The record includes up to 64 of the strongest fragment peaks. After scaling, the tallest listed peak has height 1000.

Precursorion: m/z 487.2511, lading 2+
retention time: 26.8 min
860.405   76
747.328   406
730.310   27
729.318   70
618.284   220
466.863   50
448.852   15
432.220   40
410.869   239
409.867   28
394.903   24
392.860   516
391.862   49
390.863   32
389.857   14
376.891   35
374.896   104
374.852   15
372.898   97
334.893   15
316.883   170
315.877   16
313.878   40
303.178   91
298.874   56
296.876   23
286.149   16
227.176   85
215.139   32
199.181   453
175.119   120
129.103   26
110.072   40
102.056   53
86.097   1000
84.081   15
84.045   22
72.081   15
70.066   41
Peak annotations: 84.045: imm. E-H2O, 86.097: imm. L/I, 102.056: imm. E, 175.119: y1, 199.181: a2, 227.176: b2, 286.149: y2-NH3, 303.178: y2, 432.220: y3, 618.284: y5, 729.318: y6-H2O, 747.328: y6, 860.405: y7
Peptide call: LLEGEEQR (very strong, 99%)
Modified residues: none
Share of listed intensity explained: 60%
Backbone bonds with an ion: 6 of 7
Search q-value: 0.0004
Order taken from the database: G4-E5

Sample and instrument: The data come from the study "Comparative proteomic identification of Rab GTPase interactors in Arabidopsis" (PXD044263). Species of origin: Arabidopsis thaliana. Conditions of this sample: strain: Col-0; material: roots; treatment: naphthyl acetic acid; dose: 5 µM; time: 3 days after treatment (17 days growth); medium: 0.3x Murashige and Skoog, 1% sucrose, liquid; extract: anti-GFP co-immunoprecipitation of crosslinked microsomes. Enzyme used for proteolysis: trypsin. Acquired on Q Exactive.